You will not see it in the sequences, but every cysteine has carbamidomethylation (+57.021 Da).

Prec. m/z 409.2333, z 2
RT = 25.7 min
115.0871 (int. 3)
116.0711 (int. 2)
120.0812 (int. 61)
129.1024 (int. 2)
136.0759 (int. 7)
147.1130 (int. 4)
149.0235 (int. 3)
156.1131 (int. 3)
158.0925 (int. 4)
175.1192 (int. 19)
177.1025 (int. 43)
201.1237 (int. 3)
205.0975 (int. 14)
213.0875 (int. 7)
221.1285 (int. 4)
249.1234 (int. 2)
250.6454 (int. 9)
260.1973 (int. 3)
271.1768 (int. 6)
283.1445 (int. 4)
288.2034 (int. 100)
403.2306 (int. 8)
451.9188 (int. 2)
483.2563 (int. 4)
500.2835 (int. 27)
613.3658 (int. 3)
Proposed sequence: GFIPN[Deamidated]IR
Estimated confidence: confident
PTMs: deamidation on N5
Chemical formula: C38H60N10O10
Calculated monoisotopic mass: 816.4494 Da
Intensity explained: 88%
Precursor neutral mass: 816.452 Da
Residues the ladder does not order: G1-F2
Labelled peaks:
y1	175.12
y2	288.20
y3	403.23
y4	500.28
y4^2+	250.65
y5	613.37
b2	205.10
y1-NH3	158.09
y2-NH3	271.18
y4-NH3	483.26
a2	177.10
int PN[Deamidated]	213.09
F immonium	120.08

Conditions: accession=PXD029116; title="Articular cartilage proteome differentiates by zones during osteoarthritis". Biological source: Homo sapiens. Conditions of this sample: material: articular cartilage; extract: middle zone. The digesting enzyme was trypsin. Source instrument: Q Exactive.